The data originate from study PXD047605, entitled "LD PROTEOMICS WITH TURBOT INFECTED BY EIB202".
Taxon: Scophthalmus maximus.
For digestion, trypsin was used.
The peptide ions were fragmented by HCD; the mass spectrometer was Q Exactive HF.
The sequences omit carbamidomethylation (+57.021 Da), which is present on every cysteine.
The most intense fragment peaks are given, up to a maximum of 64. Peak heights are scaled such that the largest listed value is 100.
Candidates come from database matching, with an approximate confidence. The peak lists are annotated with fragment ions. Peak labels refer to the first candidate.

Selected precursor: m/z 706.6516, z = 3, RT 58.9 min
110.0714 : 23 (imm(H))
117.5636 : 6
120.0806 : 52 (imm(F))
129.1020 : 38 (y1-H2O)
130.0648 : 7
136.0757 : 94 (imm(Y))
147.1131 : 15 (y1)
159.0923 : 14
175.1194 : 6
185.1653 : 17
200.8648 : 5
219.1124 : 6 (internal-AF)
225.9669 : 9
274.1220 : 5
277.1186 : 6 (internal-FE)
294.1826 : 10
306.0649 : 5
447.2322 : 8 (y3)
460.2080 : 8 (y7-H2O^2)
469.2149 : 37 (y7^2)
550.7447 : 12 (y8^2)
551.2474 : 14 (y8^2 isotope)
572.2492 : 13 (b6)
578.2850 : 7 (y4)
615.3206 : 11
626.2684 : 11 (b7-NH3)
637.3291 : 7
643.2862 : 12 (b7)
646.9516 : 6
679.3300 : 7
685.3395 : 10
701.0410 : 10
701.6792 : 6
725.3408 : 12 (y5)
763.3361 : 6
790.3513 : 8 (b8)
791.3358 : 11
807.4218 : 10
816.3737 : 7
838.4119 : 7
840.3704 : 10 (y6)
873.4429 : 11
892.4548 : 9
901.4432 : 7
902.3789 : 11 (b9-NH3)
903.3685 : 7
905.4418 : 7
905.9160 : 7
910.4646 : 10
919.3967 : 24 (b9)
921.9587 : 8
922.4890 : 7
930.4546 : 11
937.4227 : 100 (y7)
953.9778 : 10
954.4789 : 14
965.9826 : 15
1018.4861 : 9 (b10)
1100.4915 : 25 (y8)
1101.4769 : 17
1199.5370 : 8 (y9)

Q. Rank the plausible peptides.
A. NGPM(+15.99)GVAFEVYPDFMHYK
Match probability: 99%

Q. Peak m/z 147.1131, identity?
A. Identity of m/z 147.1131: y1 - the last residue (K), charge 1+.